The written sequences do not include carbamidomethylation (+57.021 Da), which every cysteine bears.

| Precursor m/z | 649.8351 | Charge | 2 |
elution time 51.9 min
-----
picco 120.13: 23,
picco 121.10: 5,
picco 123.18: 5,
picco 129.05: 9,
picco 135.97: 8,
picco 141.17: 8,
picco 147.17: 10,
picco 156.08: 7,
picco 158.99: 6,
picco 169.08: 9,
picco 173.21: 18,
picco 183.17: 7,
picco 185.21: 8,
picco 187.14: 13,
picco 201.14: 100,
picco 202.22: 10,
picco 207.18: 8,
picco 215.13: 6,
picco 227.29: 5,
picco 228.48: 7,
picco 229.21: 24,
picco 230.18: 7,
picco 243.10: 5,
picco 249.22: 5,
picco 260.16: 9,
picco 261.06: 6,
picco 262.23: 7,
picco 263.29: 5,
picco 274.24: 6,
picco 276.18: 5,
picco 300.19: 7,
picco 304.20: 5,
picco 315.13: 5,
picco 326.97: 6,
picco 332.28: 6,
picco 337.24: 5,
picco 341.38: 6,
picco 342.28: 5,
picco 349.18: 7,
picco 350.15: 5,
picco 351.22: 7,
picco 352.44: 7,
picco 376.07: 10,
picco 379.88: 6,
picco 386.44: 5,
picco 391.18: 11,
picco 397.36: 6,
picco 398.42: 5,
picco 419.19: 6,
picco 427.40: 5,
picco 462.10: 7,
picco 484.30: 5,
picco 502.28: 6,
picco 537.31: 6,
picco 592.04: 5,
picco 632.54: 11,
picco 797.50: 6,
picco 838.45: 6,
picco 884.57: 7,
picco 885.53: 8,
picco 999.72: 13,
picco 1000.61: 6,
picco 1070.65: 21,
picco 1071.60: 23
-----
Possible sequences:
1) DIADSFLNYIK 99%
PTMs: none | Precursor error: +0.2 ppm | Share of listed intensity explained: 41% | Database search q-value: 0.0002 | Protein: DNA polymerase III subunit epsilon (dnaQ, P57337) | Protein positions: 79-89
Peak assignments:
120.13  Imm-F
147.17  y1
201.14  a2
229.21  b2
260.16  y2
300.19  b3
397.36  b4-H2O
484.30  b5-H2O
502.28  b5
537.31  y4
797.50  y6
884.57  y7
999.72  y8
1000.61  y8 M+1
1070.65  y9

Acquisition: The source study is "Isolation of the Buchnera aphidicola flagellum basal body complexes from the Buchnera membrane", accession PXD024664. The analysed material came from Buchnera aphidicola str. APS (Acyrthosiphon pisum). The sample: strain: APS (symbiont of Acyrthosiphon pisum); material: Buchnera cells isolated from pea aphids; host: Acyrthosiphon pisum line LSR1, 4th instar. enzyme=trypsin. Spectra from Orbitrap Fusion. Fragments were measured at unit resolution, so match them within 0.5 m/z.